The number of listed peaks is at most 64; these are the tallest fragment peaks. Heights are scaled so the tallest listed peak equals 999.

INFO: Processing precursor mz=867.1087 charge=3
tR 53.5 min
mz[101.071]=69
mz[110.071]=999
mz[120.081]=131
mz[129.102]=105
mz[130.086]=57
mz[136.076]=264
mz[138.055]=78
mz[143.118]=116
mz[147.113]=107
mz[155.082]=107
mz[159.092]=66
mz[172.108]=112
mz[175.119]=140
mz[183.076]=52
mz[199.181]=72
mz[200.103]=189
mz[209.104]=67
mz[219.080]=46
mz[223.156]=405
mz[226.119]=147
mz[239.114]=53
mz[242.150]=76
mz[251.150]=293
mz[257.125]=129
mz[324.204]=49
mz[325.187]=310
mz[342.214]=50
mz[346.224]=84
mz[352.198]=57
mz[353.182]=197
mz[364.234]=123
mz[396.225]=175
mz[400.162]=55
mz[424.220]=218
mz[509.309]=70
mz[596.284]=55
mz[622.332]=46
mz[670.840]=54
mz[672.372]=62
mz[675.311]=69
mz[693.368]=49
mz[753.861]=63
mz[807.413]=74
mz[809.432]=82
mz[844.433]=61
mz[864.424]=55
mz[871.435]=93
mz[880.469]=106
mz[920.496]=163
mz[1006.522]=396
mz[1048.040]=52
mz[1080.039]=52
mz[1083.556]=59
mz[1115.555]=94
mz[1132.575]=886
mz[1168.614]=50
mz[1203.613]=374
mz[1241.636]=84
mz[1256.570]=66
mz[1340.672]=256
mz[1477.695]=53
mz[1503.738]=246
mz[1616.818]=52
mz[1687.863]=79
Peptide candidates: {"QAGIAM[+15.9949]PQVAIYHAPDINAFATGAR": "near certain, 99%"}
Formula: C115H179N33O34S | Error: +1.1 ppm | Intensity explained: 73% | Measured neutral mass: 2598.304 Da | Residues whose order the peaks leave open: Q1-A2, P7-V9, P15-D16, F20-A24
Peak assignments: imm(H) = 110.071, y11 = 1132.575, y19++ = 1006.522, y12 = 1203.613, int. PQV = 325.187, imm(Y) = 136.076, y13 = 1340.672, y14 = 1503.738, b5-NH3 = 424.220, b4-NH3 = 353.182, b2 = 200.103, int. PQVA = 396.225, y9 = 920.496, int. PQ = 226.119, y1 = 175.119, imm(F) = 120.081, b3 = 257.125, a2 = 172.108, y21++ = 1115.555, b12-H2O = 1241.636, y16 = 1687.863, int. AGI = 242.150, y8 = 807.413, int. PQVAI = 509.309, a1 = 101.071, int. HA = 209.104, int. PQVAIY = 672.372, y16++ = 844.433, y21-CH4SO++ = 1083.556, b4-H2O = 352.198, y13++ = 670.840, b3-H2O = 239.114, b2-NH3 = 183.076, y15 = 1616.818, y20++ = 1080.039, y20-CH4SO++ = 1048.040, y7 = 693.368, y6 = 622.332, int. AM[+15.9949] = 219.080

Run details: Protein digestion was performed with trypsin. Ion dissociation was performed by HCD.